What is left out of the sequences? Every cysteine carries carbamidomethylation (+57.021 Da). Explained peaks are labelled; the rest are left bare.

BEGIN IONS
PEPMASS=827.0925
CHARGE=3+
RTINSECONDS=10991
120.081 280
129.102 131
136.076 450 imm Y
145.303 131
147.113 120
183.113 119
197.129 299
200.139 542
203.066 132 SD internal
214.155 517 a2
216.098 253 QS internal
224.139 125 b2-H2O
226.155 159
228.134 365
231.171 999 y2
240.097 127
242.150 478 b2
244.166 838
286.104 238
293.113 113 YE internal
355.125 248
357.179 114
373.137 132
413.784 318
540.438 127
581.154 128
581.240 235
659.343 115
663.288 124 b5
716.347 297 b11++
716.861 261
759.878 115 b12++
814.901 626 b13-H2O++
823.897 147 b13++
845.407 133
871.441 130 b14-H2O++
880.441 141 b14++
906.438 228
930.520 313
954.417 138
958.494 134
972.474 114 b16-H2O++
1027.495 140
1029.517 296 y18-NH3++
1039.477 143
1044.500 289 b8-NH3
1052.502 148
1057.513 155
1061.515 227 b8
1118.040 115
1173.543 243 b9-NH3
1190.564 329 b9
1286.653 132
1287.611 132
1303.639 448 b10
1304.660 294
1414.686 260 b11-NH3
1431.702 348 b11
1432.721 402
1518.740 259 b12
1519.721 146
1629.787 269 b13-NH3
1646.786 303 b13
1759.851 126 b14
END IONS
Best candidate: QLYEEEIRELQSQISDTSVVL (very high, 99%)
Mods: none
Calculated mass: 2478.2490 Da
Intensity explained: 51%
Protein match: Keratin, type II cytoskeletal 8 (KRT8, P05787)
Protein's organism: Homo sapiens
Cleavage: one end was not made by the enzyme
Residues whose order the peaks leave open: Q1-L2, Y3-E5, E6-R8, S15-V19, V20-L21

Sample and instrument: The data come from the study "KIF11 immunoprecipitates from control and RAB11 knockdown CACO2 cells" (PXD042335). Material from Homo sapiens was analysed. The sample: strain: Caco2; material: cell lysate immunoprecipitate; genotype: RAB11 knockdown; treatment: anti-KIF11 immunoprecipitation. The digest was prepared with trypsin. The instrument was Q Exactive HF, and the fragmentation method was HCD.